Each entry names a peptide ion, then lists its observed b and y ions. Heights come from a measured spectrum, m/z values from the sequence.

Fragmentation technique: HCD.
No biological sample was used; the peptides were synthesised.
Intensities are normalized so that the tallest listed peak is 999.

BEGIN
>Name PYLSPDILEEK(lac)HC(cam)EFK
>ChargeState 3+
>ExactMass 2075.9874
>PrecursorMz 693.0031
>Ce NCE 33
# Product m/z	relative abundance	label
147.113	301	y1
261.123	999	b2
294.181	299	y2
374.207	223	b3
423.224	48	y3
461.239	242	b4
673.319	199	b6
702.845	76	y10^2+
786.403	116	b7
899.487	32	b8
1028.530	65	b9
END

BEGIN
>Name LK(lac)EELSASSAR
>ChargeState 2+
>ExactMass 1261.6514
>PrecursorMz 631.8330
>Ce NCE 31
# Product m/z	relative abundance	label
175.119	207	y1
314.207	519	b2
333.188	29	y3
420.220	124	y4
443.250	204	b3
491.257	102	y5
544.777	2	b10^2+
572.293	87	b4
575.291	97	y10^2+
578.289	393	y6
685.377	26	b5
691.373	278	y7
772.409	12	b6
820.416	425	y8
930.478	2	b8
949.458	999	y9
1149.575	55	y10
END

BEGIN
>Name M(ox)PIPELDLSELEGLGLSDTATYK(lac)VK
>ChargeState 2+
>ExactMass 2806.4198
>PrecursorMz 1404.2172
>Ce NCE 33
# Product m/z	relative abundance	label
147.113	378	y1
245.095	541	b2
358.180	999	b3
446.297	352	y3
1084.552	331	y9
1254.629	468	b11
1254.658	468	y11
1424.763	481	y13
1553.777	409	b14
1553.806	409	y14
END

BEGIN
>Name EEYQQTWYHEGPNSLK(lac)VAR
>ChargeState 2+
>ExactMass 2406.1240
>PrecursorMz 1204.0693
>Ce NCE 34
# Product m/z	relative abundance	label
175.119	217	y1
246.156	96	y2
259.092	348	b2
345.224	115	y3
545.341	116	y4
956.552	325	y8
1013.574	999	y9
1142.616	716	y10
1279.675	830	y11
1442.739	398	y12
1628.818	289	y13
1729.866	167	y14
END

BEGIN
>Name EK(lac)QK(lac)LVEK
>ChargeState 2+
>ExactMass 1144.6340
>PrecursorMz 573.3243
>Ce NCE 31
# Product m/z	relative abundance	label
147.113	999	y1
276.155	529	y2
329.674	9	b4^2+
330.166	143	b2
375.224	503	y3
435.750	20	b6^2+
458.225	175	b3
488.308	417	y4
508.803	63	y7^2+
658.341	96	b4
688.424	436	y5
771.425	26	b5
816.483	516	y6
870.493	40	b6
1016.599	58	y7
END

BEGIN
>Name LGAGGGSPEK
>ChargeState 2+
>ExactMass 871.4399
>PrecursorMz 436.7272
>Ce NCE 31
# Product m/z	relative abundance	label
147.113	259	y1
171.113	868	b2
242.150	185	b3
276.155	19	y2
299.171	19	b4
316.156	29	y7^2+
351.674	57	y8^2+
356.193	25	b5
373.208	647	y3
500.246	46	b7
517.262	67	y5
574.283	266	y6
631.305	799	y7
702.342	428	y8
759.363	999	y9
END